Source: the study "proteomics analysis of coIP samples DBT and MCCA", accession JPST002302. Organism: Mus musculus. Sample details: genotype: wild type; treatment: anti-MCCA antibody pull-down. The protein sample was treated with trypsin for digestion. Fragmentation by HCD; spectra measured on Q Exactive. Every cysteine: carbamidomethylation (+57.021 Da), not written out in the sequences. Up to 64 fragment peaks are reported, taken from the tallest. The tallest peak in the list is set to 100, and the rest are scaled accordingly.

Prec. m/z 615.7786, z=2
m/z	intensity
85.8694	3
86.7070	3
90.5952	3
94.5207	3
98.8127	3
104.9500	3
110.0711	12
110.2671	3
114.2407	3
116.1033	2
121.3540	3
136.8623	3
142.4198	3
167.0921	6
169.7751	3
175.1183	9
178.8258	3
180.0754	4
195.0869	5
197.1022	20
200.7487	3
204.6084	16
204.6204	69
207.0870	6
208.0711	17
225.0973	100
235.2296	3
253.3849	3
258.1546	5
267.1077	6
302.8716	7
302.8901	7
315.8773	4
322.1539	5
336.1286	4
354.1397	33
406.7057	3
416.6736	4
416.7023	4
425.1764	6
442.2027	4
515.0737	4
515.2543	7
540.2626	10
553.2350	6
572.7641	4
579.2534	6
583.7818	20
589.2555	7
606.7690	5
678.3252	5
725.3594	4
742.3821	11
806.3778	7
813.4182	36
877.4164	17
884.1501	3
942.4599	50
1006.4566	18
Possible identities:
#1 SHEAQVQEM[Oxidation]R | secure
Monoisotopic mass: 1229.5459 Da; Explained intensity: 63%; From protein: Myosin-11 (Myh11, O08638); Residues: 1189-1198; Species: Mus musculus; Neutral mass: 1229.543 Da; Order not shown by the fragments: S1-H2, Q7-E8
Fragment ions: imm(H) (110.0711), y1 (175.1183), a2 (197.1022), b2-H2O (207.0870), b2 (225.0973), y2-CH4SO (258.1546), int(HE) (267.1077), y2 (322.1539), b3-H2O (336.1286), b3 (354.1397), b4 (425.1764), y4-CH4SO (515.2543), b5 (553.2350), y4 (579.2534), parent-CH4SO++ (583.7818), parent-H2O++ (606.7690), y5 (678.3252), y6-CH4SO (742.3821), y6 (806.3778), y7-CH4SO (813.4182), y7 (877.4164), y8-CH4SO (942.4599), y8 (1006.4566)